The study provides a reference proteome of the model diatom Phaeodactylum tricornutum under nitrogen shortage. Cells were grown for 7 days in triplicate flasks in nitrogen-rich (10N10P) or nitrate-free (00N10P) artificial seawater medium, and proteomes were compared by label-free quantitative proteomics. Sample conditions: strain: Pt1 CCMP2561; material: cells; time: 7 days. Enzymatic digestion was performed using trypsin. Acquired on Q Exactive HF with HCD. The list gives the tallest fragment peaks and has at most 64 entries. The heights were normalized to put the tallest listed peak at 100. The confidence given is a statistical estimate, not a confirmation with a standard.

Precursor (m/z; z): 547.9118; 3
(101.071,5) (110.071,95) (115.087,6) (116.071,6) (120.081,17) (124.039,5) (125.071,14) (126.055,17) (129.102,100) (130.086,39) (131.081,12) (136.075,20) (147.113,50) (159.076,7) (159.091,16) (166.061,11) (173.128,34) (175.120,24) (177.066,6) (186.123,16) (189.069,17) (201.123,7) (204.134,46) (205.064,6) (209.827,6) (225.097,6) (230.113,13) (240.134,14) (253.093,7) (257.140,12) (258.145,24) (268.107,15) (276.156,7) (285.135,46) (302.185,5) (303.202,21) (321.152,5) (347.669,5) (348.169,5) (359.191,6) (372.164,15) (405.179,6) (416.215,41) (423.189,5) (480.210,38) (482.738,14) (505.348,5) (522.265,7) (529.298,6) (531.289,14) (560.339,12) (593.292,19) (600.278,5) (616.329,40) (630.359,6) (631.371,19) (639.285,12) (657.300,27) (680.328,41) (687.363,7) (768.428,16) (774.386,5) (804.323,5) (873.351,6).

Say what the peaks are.
147.113 → y1+
276.156 → y2+
423.189 → y3+
480.210 → y4+
593.292 → y5+
680.328 → y6+
285.135 → b2+
372.164 → b3+
600.278 → b5+
657.300 → b6+
804.323 → b7+
129.102 → y1-H2O+
130.086 → y1-NH3+
258.145 → y2-H2O+
359.191 → y3-CH4SO+
405.179 → y3-H2O+
416.215 → y4-CH4SO+
529.298 → y5-CH4SO+
616.329 → y6-CH4SO+
687.363 → y7-CH4SO+
639.285 → b6-H2O+
873.351 → b8-H2O+
257.140 → a2+
131.081 → SA-CO internal
159.076 → SA internal
173.128 → SL-CO internal
201.123 → SL internal
205.064 → GM(ox) internal
225.097 → HS internal
110.071 → H immonium
120.081 → F immonium

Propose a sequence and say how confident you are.
FHSLDGM(ox)SASIGM(ox)EK
Confidence: almost certain

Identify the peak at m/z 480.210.
Peak at m/z 480.210, assigned y4+: the last 4 residues (GMEK), charge 1+.

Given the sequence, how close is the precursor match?
m/z calculated: 547.9131. Resulting error: -2.4 ppm.